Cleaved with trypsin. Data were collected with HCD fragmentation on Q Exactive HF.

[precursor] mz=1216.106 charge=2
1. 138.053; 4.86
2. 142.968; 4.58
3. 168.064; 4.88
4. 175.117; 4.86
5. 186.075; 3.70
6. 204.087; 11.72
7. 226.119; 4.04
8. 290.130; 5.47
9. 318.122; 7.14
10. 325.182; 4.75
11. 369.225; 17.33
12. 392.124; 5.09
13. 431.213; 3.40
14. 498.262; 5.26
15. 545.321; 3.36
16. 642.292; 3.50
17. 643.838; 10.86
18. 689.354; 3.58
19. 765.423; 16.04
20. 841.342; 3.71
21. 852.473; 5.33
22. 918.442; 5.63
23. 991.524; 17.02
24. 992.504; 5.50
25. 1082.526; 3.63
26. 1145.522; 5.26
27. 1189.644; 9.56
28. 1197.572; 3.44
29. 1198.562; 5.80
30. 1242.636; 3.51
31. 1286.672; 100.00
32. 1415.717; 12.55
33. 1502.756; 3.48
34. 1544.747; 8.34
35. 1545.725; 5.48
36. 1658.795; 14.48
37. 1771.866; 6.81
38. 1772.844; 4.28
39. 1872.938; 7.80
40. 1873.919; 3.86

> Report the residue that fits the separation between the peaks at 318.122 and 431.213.
Between the peaks lies a gap of 113.091, matching leucine or isoleucine (L/I), for which the residue mass is 113.084.

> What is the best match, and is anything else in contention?
WMLQTLNEEPPTPEPAVEPPR
ID confidence: very strong

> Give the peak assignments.
175.12 (y1), 290.13 (a2), 318.12 (b2), 369.23 (y3), 431.21 (b3), 498.26 (y4), 643.84 (y12²⁺), 765.42 (y7), 991.52 (y9), 992.50 (y18-NH3²⁺), 1145.52 (b9), 1189.64 (y11), 1286.67 (y12), 1415.72 (y13), 1544.75 (y14), 1658.80 (y15), 1771.87 (y16), 1872.94 (y17)

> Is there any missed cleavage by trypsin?
Count: 0.